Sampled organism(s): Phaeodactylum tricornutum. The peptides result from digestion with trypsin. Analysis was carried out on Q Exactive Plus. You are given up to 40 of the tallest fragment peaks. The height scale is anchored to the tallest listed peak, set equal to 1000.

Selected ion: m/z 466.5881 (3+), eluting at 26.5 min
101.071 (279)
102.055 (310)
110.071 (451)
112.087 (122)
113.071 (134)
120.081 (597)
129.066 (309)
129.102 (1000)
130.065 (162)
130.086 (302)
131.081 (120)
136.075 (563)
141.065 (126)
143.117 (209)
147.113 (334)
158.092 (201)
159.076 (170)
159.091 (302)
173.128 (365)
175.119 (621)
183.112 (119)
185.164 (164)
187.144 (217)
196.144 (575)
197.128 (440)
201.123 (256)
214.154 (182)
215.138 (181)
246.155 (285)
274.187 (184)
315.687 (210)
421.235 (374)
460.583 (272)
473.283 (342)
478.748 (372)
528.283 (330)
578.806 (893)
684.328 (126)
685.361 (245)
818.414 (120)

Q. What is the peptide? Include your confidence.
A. QITVDRPDLQGR (99%)

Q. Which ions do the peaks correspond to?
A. a1 101.071; immonium R-NH3 112.087; y1-NH3 158.092; y1 175.119; a2 214.154; y7++ 421.235; p-H2O+++ 460.583; y4 473.283; y8++ 478.748; y9++ 528.283; y10++ 578.806; y6 685.361

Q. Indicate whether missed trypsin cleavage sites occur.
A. No missed sites.

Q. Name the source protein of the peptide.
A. AAA+ ATPase domain-containing protein (PTTT1_LOCUS34462, A0A8J9SAK7), residues 291 to 302.

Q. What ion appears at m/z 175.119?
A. At m/z 175.119: y1, corresponding to the last residue (R), charge 1+.

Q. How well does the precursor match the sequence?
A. The theoretical value, m/z 466.5880, yields a relative error of +0.1 ppm.